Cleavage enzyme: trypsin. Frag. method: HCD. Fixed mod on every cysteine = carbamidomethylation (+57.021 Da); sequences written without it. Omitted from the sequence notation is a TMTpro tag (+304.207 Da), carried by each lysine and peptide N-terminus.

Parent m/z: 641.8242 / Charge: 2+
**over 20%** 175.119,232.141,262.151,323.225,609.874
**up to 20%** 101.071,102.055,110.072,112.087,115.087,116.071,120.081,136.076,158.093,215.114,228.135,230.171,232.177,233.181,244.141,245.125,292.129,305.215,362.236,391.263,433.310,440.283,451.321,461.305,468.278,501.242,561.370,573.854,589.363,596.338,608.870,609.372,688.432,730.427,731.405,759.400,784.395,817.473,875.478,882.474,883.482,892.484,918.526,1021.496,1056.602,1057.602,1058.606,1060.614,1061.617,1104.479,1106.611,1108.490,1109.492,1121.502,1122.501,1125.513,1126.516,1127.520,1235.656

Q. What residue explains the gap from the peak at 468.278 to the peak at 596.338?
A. Gap of 128.060 observed, consistent with residue mass 128.059 for glutamine (Q).

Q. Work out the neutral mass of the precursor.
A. The calculation (m/z − 1.00728) × 2 returns 1281.634 Da.

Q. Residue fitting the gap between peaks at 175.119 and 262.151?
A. The observed gap, 87.032, agrees with the residue mass of serine (S), 87.032.

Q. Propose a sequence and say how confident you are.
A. YQYFDSR, probability 99%

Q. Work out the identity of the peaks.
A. 101.071: Imm-Q, 112.087: Imm-R-17, 120.081: Imm-F, 136.076: Imm-Y, 158.093: y1-17, 175.119: y1, 244.141: y2-18, 245.125: y2-17, 262.151: y2, 305.215: tag ion, 440.283: a1, 468.278: b1, 596.338: b2, 731.405: a3, 759.400: b3, 1021.496: b5